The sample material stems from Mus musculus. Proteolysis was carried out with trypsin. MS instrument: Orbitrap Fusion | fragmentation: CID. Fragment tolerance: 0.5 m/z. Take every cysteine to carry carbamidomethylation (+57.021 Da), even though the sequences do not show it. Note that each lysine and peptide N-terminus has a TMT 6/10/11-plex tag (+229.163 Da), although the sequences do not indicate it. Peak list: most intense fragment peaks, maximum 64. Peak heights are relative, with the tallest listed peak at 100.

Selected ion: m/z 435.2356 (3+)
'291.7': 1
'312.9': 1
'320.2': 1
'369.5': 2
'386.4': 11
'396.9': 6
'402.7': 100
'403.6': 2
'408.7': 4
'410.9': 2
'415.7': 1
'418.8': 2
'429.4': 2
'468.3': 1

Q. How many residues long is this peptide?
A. It contains 7 residues.

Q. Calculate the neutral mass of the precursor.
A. The neutral mass is 1302.685 Da, from (m/z − 1.00728) × 3.

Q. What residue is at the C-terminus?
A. K (lysine).

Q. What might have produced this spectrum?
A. THVGS[Phospho]HK (confidence 0.99)

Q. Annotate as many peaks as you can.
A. 402.7 -> parent-H3PO4^3+, 429.4 -> parent-H2O^3+

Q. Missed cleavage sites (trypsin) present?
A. Missed sites: 0.

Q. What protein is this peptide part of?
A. G-rich sequence factor 1 (Grsf1, Q8C5Q4), residues 330 to 336.